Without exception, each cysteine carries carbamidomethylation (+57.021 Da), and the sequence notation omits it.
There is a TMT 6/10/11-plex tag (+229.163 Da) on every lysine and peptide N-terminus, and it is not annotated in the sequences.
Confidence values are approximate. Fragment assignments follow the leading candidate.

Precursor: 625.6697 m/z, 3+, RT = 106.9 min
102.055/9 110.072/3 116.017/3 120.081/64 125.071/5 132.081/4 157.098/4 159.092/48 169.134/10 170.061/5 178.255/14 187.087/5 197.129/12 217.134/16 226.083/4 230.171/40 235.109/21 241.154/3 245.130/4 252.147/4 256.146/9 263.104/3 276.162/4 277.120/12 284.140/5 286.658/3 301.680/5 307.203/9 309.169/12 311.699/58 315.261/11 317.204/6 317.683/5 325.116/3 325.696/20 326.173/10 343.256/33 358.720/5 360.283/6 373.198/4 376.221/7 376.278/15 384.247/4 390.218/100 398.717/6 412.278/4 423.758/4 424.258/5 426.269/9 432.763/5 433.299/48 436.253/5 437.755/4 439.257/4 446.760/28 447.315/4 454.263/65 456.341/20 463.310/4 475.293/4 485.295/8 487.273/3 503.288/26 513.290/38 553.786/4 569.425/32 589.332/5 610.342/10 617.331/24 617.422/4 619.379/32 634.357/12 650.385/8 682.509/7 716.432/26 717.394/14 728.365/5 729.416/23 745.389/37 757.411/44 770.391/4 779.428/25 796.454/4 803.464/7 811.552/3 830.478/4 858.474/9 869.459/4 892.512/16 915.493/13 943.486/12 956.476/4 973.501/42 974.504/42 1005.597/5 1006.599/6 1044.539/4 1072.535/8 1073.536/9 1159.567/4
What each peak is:
| m/z | ion |
|---|---|
| 102.06 | immonium E |
| 120.08 | immonium F |
| 159.09 | immonium W |
| 230.17 | tag ion |
| 301.68 | y3-17^2 |
| 358.72 | y4^2 |
| 376.28 | y1 |
| 384.25 | b2 |
| 433.30 | y2 |
| 485.30 | a3 |
| 513.29 | b3 |
| 610.34 | b4 |
| 619.38 | y3 |
| 716.43 | y4 |
| 729.42 | a5 |
| 757.41 | b5 |
| 803.46 | y5 |
| 915.49 | a6 |
| 943.49 | b6 |
| 1044.54 | a7 |
| 1072.54 | b7 |
| 1073.54 | b7 M+1 |
| 1159.57 | b8 |
Peptide candidates:
  PGEPFWESPWGK, firm, 99%
Elemental formula: C85[13C]8H129N17[15N]2O22
Calculated mass: 1873.9769 Da
Precursor error: +5.5 ppm
Share of listed intensity explained: 33%
Taxon: Desulfitobacterium hafniense
Stretches of unproven order: P1-G2

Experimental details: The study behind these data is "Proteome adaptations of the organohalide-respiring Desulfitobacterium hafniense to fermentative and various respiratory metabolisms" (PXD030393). The sample was prepared from Desulfitobacterium hafniense DCB-2. The sample: strain: DCB-2; material: cells; extract: OFF-Gel peptide fraction; fraction: 02. Enzyme: trypsin. Fragmentation: HCD; instrument: Orbitrap Fusion Lumos.